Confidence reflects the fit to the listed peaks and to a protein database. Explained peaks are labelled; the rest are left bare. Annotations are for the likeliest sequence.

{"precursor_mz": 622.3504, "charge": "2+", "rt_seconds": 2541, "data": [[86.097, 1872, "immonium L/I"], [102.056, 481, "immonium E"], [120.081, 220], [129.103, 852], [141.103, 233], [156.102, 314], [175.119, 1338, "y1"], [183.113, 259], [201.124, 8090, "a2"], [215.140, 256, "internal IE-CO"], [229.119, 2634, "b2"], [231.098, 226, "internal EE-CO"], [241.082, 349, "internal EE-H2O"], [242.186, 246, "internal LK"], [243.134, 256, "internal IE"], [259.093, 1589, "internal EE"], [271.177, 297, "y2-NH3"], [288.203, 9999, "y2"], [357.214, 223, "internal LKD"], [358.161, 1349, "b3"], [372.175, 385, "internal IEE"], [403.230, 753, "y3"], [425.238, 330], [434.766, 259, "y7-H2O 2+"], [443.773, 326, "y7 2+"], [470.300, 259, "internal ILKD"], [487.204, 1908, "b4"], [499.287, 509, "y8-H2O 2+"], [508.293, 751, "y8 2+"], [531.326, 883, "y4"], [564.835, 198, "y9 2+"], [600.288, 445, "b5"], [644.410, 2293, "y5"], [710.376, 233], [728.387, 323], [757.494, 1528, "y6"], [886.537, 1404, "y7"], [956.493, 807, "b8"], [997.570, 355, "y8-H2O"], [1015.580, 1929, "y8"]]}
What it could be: {"DIEEILKDIR": "99%"}
Modifications: none
Mass error: +3.4 ppm
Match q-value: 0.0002

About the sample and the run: Sample origin: Sus scrofa domesticus. Porcine hearts decellularized and processed to ECM hydrogel; bottom-up proteomics digestion; LC-MS/MS on Q Exactive HF. Recorded for this sample: material: decellularized heart extracellular matrix hydrogel. Proteins were subjected to digestion with trypsin. Fragmentation by HCD; spectra measured on Q Exactive HF.